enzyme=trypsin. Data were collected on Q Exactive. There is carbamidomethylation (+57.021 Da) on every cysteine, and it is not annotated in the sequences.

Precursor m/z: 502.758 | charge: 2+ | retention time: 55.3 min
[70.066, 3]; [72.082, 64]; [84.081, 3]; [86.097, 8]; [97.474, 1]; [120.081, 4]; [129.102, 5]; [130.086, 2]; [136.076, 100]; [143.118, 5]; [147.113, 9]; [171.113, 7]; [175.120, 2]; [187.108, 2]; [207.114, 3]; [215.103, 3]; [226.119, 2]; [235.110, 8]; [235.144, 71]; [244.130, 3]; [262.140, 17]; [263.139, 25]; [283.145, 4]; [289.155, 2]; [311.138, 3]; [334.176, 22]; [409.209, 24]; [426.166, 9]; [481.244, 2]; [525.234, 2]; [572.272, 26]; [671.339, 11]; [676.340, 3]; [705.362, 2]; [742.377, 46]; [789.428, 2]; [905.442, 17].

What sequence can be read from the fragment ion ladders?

The precursor at m/z 502.758 with charge 2+ has a neutral mass of 1003.501 Da.

The y series goes from the C-terminus, and its starting value is water plus a proton (19.018):
y1 147.113: +128.095 = K
y2 262.140: +115.027 = D
y3 409.209: +147.069 = F
y4 572.272: +163.063 = Y
y5 671.339: +99.067 = V
y6 742.377: +71.038 = A
y7 905.442: +163.065 = Y
Last y -> MH+ (whole peptide): 99.07 = V

b series, reading in from the N-terminus, initial value a proton (1.007):
b2 263.139: +262.132 = a gap that fits V + Y (order open)
b3 334.176: +71.037 = A

VYAVYFDK is the matched peptide, and its calculated mass is 1003.501 Da.

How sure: 0.99
Peak assignments:
m/z 136.076: immonium Y
m/z 235.144: a2
m/z 72.082: immonium V
m/z 742.377: y6
m/z 572.272: y4
m/z 263.139: b2
m/z 409.209: y3
m/z 334.176: b3
m/z 262.140: y2
m/z 905.442: y7
m/z 671.339: y5
m/z 426.166: int. YFD
m/z 147.113: y1
m/z 235.110: int. YA
m/z 171.113: int. AV
m/z 129.102: y1-H2O
m/z 143.118: int. AV-CO
m/z 120.081: immonium F
m/z 283.145: int. YF-CO
m/z 84.081: immonium K-NH3
m/z 207.114: int. YA-CO
m/z 244.130: y2-H2O
m/z 311.138: int. YF
m/z 130.086: y1-NH3
m/z 481.244: int. AVYF
m/z 525.234: int. VYFD